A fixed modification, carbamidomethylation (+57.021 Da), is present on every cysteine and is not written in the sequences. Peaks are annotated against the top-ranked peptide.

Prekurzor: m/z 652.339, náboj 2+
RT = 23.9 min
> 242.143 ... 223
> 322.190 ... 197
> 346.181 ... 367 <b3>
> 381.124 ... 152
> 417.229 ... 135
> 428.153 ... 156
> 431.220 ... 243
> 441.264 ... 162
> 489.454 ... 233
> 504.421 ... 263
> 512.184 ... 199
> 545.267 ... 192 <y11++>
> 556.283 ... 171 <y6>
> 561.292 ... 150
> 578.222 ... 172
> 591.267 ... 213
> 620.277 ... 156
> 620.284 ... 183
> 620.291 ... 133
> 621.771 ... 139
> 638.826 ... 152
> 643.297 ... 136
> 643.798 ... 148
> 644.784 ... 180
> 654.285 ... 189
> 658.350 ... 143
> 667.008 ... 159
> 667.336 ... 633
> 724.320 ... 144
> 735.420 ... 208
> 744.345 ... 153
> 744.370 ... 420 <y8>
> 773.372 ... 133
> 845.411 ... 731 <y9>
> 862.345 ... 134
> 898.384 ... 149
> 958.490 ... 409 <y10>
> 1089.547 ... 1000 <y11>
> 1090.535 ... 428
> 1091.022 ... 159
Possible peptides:
1. TIMLTSTHSGAGK	90%
PTMs: none
Chemical formula: C54H94N16O19S
Calculated mass: 1302.6602 Da
Bonds covered: 5 of 12
Measured neutral mass: 1302.663 Da
Order taken from the database: T1-I2, S6-T7, H8-K13

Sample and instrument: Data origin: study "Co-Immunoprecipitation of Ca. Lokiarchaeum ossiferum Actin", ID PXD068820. The sample is from Candidatus Lokiarchaeum ossiferum. Conditions of this sample: material: formaldehyde-crosslinked cell lysate; treatment: IgG beads (control); extract: immunoprecipitation, on-bead digest. Proteolytic enzyme: trypsin. Data acquired on timsTOF HT.